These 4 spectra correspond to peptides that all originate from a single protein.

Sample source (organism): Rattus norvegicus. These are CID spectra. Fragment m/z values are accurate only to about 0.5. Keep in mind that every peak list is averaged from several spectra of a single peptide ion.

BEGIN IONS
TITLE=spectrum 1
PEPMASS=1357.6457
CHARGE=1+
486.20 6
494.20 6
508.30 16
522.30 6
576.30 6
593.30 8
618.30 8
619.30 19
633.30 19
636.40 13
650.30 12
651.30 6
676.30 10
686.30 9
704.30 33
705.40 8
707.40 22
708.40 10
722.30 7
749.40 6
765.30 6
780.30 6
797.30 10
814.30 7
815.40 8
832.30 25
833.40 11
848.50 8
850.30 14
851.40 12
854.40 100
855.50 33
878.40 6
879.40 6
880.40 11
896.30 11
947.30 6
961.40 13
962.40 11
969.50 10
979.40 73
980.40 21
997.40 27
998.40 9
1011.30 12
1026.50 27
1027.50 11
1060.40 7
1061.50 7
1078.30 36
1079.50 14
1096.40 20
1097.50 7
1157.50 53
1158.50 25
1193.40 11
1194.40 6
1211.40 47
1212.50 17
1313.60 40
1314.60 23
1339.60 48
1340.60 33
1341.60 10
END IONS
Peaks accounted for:
y7 854.40
b9-H2O 979.40
y10 1157.50
precursor-H2O 1339.60
b11 1211.40
b7-H2O 704.30
y7 isotope 855.50
b9 997.40
y9 1026.50
b8-H2O 832.30
y10 isotope 1158.50
y6 707.40
b9-H2O isotope 980.40
b10 1096.40
y5-NH3 619.30
b6-H2O 633.30
b11 isotope 1212.50
y4 508.30
b8 850.30
y9 isotope 1027.50
b11-H2O 1193.40
b8-H2O isotope 833.40
y8 or a9 969.50
y6 isotope 708.40
b9 isotope 998.40
b7-H2O isotope 705.40
y5-H2O 618.30
b7 722.30
b10 isotope 1097.50
b11-H2O isotope 1194.40
b5-H2O 486.20
Best hit: TVMGDFAQFVDK (99%)

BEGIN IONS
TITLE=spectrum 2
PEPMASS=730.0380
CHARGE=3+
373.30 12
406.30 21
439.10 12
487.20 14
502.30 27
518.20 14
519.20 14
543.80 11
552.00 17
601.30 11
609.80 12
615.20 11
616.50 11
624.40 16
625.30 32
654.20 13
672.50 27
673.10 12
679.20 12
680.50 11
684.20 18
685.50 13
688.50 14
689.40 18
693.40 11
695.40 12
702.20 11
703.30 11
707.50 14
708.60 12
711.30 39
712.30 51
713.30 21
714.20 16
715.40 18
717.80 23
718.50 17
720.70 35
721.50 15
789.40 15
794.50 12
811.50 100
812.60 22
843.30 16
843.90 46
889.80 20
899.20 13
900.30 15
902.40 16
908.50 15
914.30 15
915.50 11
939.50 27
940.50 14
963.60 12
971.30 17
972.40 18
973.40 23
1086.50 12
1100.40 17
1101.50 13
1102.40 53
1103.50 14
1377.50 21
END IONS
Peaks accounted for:
y7 811.50
b11 1102.40
b16^2 843.90
b12^2 625.30
y4 502.30
y8 939.50
b10 973.40
y7 isotope 812.60
b13 1377.50
y7^2 406.30
b13^2 689.40
b11^2 552.00
b9 902.40
b17^2 908.50
b8 789.40
b10^2 487.20
b11 isotope 1103.50
y8 isotope 940.50
y9 1086.50
y3 373.30
b13-H2O^2 680.50
b12-H2O^2 616.50
y5 601.30
Best hit: PPACYGTVLAEFQPLVEEPK (99%)

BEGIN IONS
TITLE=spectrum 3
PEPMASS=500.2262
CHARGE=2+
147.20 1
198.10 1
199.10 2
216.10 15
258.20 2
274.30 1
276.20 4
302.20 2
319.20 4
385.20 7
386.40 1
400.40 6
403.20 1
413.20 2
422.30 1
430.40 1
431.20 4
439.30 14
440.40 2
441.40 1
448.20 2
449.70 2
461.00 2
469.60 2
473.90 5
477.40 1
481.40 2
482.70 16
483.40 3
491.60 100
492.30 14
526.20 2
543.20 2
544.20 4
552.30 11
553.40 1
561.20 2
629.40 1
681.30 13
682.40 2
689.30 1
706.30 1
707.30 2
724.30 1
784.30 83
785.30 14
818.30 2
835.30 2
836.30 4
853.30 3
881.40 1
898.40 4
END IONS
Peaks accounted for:
precursor-H2O^2 491.60
y6 784.30
b2 216.10
y6 isotope 785.30
y3 439.30
y5 681.30
y4 552.30
b4-NH3 431.20
y2 276.20
b5-NH3 544.20
b7-NH3 836.30
b3 319.20
y7 898.40
b7 853.30
b6-NH3 707.30
b5 561.20
y2-H2O 258.20
b4 448.20
y3 isotope 440.40
y5 isotope 682.40
y4 isotope 553.40
b6 724.30
Best hit: TNCELYEK (99%)

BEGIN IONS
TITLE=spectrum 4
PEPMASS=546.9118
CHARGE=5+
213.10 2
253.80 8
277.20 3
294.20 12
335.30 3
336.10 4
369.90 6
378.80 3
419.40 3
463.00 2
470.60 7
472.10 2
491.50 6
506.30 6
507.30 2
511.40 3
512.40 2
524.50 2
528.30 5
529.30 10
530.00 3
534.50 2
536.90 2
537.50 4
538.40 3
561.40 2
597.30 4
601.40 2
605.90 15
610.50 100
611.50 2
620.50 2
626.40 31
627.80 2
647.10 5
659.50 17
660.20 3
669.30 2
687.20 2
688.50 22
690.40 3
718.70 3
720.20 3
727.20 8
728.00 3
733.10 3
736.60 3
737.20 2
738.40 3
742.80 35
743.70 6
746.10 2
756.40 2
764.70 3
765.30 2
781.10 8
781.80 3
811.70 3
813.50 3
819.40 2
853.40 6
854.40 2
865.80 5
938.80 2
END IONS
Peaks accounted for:
y19^3 742.80
y16^3 626.40
y18^3 688.50
y17^3 659.50
b2 294.20
b4 506.30
y7 853.40
b6-H2O 738.40
y6 690.40
b6 756.40
b5 669.30
y7 isotope 854.40
b4 isotope 507.30
y5 561.40
Best hit: RHPDYSVSLLLRLAKKYEATLEK (99%)

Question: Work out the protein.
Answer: Albumin (Alb, P02770).

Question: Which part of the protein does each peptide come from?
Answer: RHPDYSVSLLLRLAKKYEATLEK (361-383), PPACYGTVLAEFQPLVEEPK (390-409), TNCELYEK (414-421), TVMGDFAQFVDK (570-581).

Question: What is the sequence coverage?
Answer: 63 of 608 residues, which is 10%.